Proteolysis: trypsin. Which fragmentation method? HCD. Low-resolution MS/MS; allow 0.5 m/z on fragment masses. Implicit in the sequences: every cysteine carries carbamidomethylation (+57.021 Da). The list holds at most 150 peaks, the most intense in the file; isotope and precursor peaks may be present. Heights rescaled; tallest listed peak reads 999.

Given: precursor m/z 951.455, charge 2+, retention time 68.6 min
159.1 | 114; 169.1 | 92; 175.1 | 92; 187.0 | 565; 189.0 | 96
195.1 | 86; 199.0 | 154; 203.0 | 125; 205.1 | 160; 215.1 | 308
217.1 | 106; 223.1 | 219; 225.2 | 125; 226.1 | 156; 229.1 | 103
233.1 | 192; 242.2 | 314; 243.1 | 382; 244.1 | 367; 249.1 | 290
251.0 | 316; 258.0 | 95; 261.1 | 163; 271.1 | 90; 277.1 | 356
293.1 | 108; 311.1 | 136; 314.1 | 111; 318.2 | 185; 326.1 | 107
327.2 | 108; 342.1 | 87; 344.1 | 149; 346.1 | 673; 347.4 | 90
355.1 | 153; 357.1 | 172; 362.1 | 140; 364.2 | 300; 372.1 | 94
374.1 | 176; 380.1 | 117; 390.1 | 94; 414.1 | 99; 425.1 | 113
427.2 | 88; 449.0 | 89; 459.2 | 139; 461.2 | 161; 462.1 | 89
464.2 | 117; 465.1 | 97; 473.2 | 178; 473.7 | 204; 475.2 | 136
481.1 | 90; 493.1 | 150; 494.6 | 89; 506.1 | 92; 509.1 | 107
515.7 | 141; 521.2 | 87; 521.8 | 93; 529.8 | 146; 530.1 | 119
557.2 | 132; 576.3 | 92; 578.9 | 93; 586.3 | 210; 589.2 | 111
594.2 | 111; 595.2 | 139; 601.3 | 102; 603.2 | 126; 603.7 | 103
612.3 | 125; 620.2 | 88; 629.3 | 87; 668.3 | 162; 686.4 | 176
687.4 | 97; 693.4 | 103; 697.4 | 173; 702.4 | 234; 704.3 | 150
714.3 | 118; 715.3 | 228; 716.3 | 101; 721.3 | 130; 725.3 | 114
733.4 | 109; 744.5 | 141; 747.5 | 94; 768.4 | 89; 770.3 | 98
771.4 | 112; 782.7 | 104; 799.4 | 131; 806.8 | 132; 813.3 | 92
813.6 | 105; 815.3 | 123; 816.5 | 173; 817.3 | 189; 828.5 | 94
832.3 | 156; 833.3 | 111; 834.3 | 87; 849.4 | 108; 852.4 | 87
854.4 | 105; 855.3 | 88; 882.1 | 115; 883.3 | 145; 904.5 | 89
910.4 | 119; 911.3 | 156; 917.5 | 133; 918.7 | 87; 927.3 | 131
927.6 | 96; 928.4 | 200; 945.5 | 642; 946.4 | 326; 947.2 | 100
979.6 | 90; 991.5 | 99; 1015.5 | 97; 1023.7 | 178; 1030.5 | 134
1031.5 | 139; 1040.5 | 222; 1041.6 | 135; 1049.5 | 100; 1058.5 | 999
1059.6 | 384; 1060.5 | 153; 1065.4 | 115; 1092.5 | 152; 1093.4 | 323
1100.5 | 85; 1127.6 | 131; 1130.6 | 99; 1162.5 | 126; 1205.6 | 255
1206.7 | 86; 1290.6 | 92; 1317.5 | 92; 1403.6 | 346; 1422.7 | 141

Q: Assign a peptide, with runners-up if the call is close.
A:
  LQDKTETELFESYIEG: 0.99

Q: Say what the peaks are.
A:
y2-18	187.0
y2	205.1
b2-17	225.2
b2	242.2
y3	318.2
b3	357.1
b5	586.3
b6-18 or y6	697.4
b6	715.3
b6+i	716.3
b7-17	799.4
b7	816.5
b8-17	928.4
b8	945.5
b8+i	946.4
b9-18	1040.5
b9-18+i	1041.6
b9	1058.5
b9+i	1059.6
b10	1205.6
b10+i	1206.7

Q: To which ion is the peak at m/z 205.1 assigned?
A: You are looking at y2 at m/z 205.1, which corresponds to the last 2 residues (EG), charge 1+.